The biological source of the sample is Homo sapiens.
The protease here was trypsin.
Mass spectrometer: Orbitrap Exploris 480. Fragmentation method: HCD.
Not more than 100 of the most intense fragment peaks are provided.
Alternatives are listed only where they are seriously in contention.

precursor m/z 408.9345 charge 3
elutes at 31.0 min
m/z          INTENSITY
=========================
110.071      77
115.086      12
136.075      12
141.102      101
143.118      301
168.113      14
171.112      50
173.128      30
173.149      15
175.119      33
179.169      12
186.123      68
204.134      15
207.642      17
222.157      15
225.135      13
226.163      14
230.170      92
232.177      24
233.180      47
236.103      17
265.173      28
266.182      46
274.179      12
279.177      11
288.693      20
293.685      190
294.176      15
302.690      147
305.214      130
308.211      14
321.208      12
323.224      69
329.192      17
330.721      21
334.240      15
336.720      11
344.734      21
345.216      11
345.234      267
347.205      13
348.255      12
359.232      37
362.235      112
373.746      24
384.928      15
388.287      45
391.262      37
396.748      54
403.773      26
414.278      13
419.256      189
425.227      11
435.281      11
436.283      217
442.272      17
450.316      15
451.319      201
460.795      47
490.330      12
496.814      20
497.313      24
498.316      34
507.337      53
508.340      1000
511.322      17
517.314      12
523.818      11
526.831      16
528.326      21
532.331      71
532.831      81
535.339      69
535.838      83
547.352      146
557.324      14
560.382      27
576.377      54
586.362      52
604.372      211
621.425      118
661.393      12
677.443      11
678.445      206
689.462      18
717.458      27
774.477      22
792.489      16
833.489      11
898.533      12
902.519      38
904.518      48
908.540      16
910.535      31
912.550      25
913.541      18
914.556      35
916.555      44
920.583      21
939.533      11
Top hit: GGK(+304.21)GLGK(+304.21)
Estimated confidence: likely, 80%
Other contenders: none
Neutral mass: 1223.782 Da
Labelled peaks: internal GL-CO 143.118; internal GL 171.112; y1++ 226.163; b3-H2O++ 265.173; b3++ 274.179; b4-H2O++ 293.685; b4-NH3++ 294.176; b4++ 302.690; whole tag 305.214; b5++ 359.232; y1 451.319; y2-H2O 490.330; y2 508.340; b3 547.352; a4 576.377; b4-H2O 586.362; b4 604.372; y3 621.425; y4 678.445; a5 689.462; b5 717.458; b6 774.477